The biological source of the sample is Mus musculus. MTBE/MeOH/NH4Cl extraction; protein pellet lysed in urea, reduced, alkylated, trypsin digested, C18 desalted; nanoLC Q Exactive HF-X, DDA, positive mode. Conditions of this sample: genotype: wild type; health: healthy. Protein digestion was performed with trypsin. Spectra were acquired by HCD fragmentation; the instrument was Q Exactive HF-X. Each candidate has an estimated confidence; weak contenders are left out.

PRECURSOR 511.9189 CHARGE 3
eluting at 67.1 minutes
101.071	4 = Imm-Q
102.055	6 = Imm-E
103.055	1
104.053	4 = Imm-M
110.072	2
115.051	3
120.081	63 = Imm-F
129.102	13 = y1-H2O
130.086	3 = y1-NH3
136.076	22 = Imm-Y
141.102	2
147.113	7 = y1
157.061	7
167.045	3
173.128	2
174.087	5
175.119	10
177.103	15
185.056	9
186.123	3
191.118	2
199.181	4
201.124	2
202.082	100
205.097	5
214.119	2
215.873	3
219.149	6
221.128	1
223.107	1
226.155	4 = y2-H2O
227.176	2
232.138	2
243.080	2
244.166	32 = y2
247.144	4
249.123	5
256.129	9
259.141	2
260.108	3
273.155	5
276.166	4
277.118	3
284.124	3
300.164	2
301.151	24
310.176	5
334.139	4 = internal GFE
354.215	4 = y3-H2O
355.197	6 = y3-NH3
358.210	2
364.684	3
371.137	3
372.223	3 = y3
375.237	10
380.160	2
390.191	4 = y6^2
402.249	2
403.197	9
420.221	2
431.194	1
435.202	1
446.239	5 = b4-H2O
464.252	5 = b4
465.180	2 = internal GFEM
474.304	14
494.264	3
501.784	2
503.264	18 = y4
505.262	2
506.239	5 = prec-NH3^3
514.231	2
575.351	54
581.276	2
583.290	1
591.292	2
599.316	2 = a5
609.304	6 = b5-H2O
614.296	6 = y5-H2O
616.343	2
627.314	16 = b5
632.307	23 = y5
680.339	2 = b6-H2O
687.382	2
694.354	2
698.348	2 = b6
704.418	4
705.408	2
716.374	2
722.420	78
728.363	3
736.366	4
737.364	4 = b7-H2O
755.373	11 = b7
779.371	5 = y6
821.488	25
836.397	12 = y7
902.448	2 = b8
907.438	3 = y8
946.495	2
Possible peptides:
#1 KTFSYAGFEMQPK (prob. 99%)
Formula: C71H104N16O20S
Monoisotopic mass: 1532.7334 Da
Explained intensity: 38%
Cleavages seen: 9 of 12
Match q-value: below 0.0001
Organism: Mus musculus
Neutral mass: 1532.735 Da
Residues the ladder does not order: K1-S4
Likely co-fragmented peptide: SNVFTVVTR (2+), giving y1 175.119 | b2 202.082 | y2 276.166 | b3 301.151 | y3 375.237 | y4 474.304 | y5 575.351 | y6 722.420 | y7 821.488